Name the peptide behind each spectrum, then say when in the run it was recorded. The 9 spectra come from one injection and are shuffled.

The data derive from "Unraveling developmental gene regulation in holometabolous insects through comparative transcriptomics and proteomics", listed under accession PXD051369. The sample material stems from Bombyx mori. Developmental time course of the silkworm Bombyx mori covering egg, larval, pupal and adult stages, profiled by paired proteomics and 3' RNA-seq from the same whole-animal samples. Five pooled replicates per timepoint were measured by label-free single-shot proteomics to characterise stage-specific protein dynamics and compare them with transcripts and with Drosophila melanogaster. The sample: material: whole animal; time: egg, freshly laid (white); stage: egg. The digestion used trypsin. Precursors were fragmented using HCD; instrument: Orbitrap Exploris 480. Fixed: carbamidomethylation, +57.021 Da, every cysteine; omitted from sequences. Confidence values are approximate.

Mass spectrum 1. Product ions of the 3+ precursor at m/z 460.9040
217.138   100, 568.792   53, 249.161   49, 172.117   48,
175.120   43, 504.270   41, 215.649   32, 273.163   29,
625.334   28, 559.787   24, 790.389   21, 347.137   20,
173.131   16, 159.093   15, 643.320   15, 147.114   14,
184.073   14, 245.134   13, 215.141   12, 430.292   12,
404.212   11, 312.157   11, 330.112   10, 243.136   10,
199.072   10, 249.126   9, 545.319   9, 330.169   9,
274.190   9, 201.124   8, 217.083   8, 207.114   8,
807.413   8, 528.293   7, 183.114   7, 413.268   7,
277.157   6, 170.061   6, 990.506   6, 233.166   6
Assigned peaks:
175.120: y1 +R
430.292: y3 +VR
215.649: y3^2
545.319: y4 +D
273.163: y4^2
807.413: y6 +FD
404.212: y6^2
504.270: y8^2 +SL
568.792: y9^2 +E
625.334: y10^2 +L
245.134: b2 +ML
413.268: y3-NH3
528.293: y4-NH3
643.320: y5-NH3
790.389: y6-NH3
990.506: y8-NH3
559.787: y9-H2O^2
217.138: a2
173.131: internal-SL-CO
183.114: internal-SL-H2O
199.072: internal-ES-H2O
201.124: internal-SL
215.141: internal-LE-CO
217.083: internal-ES
243.136: internal-LE
312.157: internal-LES-H2O
330.169: internal-LES
Proposed peptide: MLESLFDDVRR
Probability: 99%
Alternatives: nothing close
RT: 88.6 min

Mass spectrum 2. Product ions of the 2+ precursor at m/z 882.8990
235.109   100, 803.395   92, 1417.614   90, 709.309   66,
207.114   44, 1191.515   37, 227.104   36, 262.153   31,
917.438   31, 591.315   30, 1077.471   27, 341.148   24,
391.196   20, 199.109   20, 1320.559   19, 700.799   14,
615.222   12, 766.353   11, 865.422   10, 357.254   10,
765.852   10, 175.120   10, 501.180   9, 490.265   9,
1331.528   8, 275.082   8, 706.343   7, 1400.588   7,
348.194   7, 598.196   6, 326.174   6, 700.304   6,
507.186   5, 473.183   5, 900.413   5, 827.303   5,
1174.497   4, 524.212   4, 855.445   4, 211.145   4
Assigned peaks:
175.120: y1 +R
262.153: y2 +S
391.196: y3 +E
490.265: y4 +V
591.315: y5 +T
706.343: y6 +D
803.395: y7 +P
917.438: y8 +N
1077.471: y9 +C
1191.515: y10 +N
1320.559: y11 +E
1417.614: y12 +P
709.309: y12^2
765.852: y13^2 +L
235.109: b2 +YA
348.194: b3 +L
1174.497: b10
900.413: y8-NH3
1400.588: y12-NH3
700.304: y12-H2O^2
700.799: y12-NH3^2
207.114: a2
199.109: internal-PE-CO
211.145: internal-LP
227.104: internal-PE
275.082: internal-NC
341.148: internal-PEN
501.180: internal-PENC
615.222: internal-PENCN
766.353: y13^2 iso1
Proposed peptide: YALPENCNPDTVESR
Probability: 99%
Alternatives: nothing close
RT: 60.9 min

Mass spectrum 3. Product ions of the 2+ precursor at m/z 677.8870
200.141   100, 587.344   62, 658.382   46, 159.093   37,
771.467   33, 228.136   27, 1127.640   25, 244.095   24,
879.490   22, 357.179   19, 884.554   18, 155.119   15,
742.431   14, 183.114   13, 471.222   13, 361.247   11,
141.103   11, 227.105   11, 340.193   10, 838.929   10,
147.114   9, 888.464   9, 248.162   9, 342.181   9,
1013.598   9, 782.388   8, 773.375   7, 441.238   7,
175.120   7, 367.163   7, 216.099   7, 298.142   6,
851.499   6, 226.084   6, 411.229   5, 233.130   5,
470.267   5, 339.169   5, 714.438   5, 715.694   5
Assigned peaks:
147.114: y1 +K
248.162: y2 +T
361.247: y3 +L
587.344: y5 +PE
658.382: y6 +A
771.467: y7 +I
884.554: y8 +L
1013.598: y9 +E
1127.640: y10 +N
228.136: b2 +NI
342.181: b3 +N
471.222: b4 +E
200.141: a2
216.099: internal-NE-CO
226.084: internal-NE-H2O
227.105: internal-PE
244.095: internal-NE
298.142: internal-APE
339.169: internal-INE-H2O
357.179: internal-INE
411.229: internal-IAPE
441.238: internal-PELT
470.267: internal-INEL
Proposed peptide: NINELIAPELTK
Probability: 99%
Alternatives: nothing close
RT: 93.9 min

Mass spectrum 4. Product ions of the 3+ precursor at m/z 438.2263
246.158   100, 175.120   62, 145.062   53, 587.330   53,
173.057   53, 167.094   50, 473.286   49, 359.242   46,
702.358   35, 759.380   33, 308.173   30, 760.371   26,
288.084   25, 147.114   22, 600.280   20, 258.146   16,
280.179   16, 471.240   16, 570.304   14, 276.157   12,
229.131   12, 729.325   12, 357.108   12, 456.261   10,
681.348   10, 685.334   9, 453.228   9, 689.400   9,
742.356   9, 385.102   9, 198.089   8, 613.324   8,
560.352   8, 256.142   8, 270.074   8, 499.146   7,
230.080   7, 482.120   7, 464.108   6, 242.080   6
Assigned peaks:
175.120: y1 +R
560.352: y5
689.400: y6 +E
471.240: y8^2 +DH
613.324: y12^2
145.062: b2 +SG
Proposed peptide: SGGGIDHEASVKR
Probability: 99%
Alternatives: nothing close
RT: 21.5 min

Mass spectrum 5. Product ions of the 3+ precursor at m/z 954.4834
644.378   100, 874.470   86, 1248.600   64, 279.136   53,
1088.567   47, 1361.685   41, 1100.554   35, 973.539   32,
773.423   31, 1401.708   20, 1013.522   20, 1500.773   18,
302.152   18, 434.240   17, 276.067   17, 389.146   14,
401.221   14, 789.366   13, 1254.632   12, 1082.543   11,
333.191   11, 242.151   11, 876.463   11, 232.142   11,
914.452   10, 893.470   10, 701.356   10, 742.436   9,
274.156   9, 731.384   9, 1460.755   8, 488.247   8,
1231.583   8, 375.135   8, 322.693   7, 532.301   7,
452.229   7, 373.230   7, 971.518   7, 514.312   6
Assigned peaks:
232.142: y2 +GR
333.191: y3 +T
434.240: y4 +T
644.378: y6 +PI
322.693: y6^2
773.423: y7 +E
874.470: y8 +T
973.539: y9 +V
1088.567: y10 +D
1248.600: y11 +C
1361.685: y12 +L
1460.755: y13 +V
914.452: b8
1013.522: b9 +V
1100.554: b10 +S
1254.632: b12 +PG
1401.708: b13 +F
701.356: b13^2
1500.773: b14 +V
1231.583: y11-NH3
1082.543: b10-H2O
276.067: internal-CD
302.152: internal-PGF
375.135: internal-CDV
401.221: internal-PGFV
Proposed peptide: LKGIEEEDVSPGFVLCDVTEPITTGR
Probability: 99%
Alternatives: nothing close
RT: 108.3 min

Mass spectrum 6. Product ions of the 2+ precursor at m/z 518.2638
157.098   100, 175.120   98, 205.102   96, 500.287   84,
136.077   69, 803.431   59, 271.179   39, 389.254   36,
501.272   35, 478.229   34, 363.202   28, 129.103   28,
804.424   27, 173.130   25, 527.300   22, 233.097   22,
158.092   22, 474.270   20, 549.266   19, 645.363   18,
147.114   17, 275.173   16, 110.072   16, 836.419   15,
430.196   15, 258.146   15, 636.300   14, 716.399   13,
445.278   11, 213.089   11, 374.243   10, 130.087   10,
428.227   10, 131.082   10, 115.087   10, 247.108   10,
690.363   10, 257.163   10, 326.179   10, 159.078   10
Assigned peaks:
147.114: y1 +K
275.173: y2 +Q
374.243: y3 +V
445.278: y4 +A
645.363: y6 +AE
716.399: y7 +A
803.431: y8 +S
233.097: b2 +TM
129.103: y1-H2O
130.087: y1-NH3
257.163: y2-H2O
258.146: y2-NH3
205.102: a2
Proposed peptide: TMSAAEAVQK
Probability: 99%
Alternatives: nothing close
RT: 34.6 min

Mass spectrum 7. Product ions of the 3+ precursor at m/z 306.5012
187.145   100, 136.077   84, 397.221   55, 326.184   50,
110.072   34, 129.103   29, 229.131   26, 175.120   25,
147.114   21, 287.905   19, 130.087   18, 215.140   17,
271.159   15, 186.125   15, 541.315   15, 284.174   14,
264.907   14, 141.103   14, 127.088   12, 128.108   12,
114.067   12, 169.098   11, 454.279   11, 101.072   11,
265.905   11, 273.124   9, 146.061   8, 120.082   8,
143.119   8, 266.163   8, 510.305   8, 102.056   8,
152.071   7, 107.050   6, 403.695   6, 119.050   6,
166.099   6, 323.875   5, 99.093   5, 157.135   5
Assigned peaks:
147.114: y1 +K
284.174: y2 +H
454.279: y4 +GI
541.315: y5 +S
271.159: y5^2
129.103: y1-H2O
130.087: y1-NH3
266.163: y2-H2O
186.125: a2
110.072: H immonium
136.077: Y immonium
Proposed peptide: NVYSGIHK
Probability: 99%
Alternatives: nothing close
RT: 29.9 min

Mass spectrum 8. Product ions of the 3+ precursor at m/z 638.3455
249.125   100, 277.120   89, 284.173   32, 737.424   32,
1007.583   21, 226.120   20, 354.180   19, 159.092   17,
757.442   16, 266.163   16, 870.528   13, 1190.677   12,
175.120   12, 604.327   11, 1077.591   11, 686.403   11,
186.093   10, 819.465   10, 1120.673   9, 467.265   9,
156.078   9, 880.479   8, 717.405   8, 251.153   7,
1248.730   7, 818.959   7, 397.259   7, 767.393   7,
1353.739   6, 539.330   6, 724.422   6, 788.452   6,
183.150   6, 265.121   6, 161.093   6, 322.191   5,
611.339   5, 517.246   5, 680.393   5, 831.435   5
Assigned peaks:
284.173: y2 +HK
397.259: y3 +L
539.330: y5 +AA
686.403: y6 +F
757.442: y7 +A
870.528: y8 +L
1007.583: y9 +H
1120.673: y10 +L
1248.730: y11 +Q
737.424: y13^2 +PQ
818.959: y14^2 +Y
277.120: b2 +FE
266.163: y2-H2O
680.393: y12-NH3^2
249.125: a2
226.120: internal-PQ
251.153: internal-LH
322.191: internal-HLA
354.180: internal-PQQ
467.265: internal-PQQL
517.246: internal-YPQQ
604.327: internal-PQQLH
717.405: internal-PQQLHL
819.465: y14^2 iso1
Proposed peptide: FEYPQQLHLAFAALHK
Probability: 99%
Alternatives: nothing close
RT: 100.9 min

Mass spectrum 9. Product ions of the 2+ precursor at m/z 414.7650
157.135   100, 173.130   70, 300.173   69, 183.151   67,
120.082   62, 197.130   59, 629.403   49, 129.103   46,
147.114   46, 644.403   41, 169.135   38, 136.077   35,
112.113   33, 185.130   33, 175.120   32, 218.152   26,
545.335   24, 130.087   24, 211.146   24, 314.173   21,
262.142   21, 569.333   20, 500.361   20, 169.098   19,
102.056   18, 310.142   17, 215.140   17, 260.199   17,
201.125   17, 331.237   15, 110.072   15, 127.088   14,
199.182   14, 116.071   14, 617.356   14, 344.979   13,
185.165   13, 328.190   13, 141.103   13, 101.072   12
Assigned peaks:
147.114: y1 +K
218.152: y2 +A
331.237: y3 +L
545.335: y5 +DV
644.403: y6 +V
185.130: b2 +AL
129.103: y1-H2O
130.087: y1-NH3
201.125: y2-NH3
157.135: a2
314.173: internal-VDV
328.190: internal-LVD
Proposed peptide: ALVDVLAK
Probability: 99%
Alternatives: nothing close
RT: 75.4 min